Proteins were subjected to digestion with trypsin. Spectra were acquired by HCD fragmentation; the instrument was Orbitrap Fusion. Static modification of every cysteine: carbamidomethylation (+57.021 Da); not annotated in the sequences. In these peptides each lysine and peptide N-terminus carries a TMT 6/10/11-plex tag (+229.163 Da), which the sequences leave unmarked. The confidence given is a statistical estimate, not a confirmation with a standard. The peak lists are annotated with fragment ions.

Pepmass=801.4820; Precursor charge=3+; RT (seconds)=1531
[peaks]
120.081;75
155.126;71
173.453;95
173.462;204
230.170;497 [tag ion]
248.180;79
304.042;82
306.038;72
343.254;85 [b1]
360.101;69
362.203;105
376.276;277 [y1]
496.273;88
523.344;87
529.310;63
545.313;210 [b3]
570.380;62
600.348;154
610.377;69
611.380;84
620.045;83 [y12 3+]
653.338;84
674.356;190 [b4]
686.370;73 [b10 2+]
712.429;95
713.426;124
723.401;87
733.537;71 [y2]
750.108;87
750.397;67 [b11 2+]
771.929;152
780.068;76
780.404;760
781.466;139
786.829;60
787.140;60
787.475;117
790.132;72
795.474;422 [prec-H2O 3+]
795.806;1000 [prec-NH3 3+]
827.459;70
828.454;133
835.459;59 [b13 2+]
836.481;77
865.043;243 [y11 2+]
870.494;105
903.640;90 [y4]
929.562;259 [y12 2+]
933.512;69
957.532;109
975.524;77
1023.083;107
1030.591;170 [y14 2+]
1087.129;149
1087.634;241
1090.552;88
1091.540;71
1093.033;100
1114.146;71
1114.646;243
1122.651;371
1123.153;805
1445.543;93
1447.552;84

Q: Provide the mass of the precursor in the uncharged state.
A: That works out to 2401.424 Da: (m/z − 1.00728) × 3.

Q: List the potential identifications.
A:
* LSDEEREAVLQGLKK [0.99]